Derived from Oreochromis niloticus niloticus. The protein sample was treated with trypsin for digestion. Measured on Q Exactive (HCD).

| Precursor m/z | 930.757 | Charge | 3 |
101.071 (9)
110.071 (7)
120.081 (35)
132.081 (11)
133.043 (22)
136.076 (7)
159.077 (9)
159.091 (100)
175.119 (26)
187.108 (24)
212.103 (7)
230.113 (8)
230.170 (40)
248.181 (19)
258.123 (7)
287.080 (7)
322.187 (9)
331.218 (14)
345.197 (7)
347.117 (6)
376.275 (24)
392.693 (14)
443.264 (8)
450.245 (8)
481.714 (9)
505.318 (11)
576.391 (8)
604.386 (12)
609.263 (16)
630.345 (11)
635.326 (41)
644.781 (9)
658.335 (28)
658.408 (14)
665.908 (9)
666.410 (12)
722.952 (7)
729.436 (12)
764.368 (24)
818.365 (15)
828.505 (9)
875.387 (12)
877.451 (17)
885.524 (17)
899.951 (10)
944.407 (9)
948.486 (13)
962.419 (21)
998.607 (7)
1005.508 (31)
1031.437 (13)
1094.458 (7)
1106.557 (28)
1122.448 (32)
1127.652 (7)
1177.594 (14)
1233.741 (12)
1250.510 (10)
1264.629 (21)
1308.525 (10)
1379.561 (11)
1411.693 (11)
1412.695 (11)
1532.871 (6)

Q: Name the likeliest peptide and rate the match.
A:
1. (tmt)-DQGQC(cam)GSC(cam)WAFSATGALEGQQFR: 99%

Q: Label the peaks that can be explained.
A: 101.071 = immonium Q | 120.081 = immonium F | 133.043 = immonium C(cam) | 159.077 = internal SA | 159.091 = immonium W | 175.119 = y(1) | 212.103 = internal ATG-H2O | 230.113 = internal ATG | 230.170 = cleaved tag | 258.123 = internal WA | 322.187 = y(2) | 345.197 = b(1) | 347.117 = internal C(cam)W | 450.245 = y(3) | 630.345 = a(4) | 635.326 = y(5) | 658.335 = b(4) | 764.368 = y(6) | 818.365 = b(5) | 875.387 = b(6) | 877.451 = y(7) | 944.407 = b(7)-H2O | 948.486 = y(8) | 962.419 = b(7) | 1005.508 = y(9) | 1094.458 = a(8) | 1106.557 = y(10) | 1122.448 = b(8) | 1177.594 = y(11) | 1264.629 = y(12) | 1308.525 = b(9) | 1379.561 = b(10) | 1411.693 = y(13) | 1412.695 = y(13) isotope
Likely interfering peptide: (tmt)-LSLGEVGLEGATASGTGGSSNLVEK(tmt), 3+, precursor 931.17. Ions: 376.275 = y(1) | 505.318 = y(2) | 604.386 = y(3) | 729.436 = b(5) | 828.505 = b(6) | 885.524 = b(7) | 998.607 = b(8) | 1127.652 = b(9)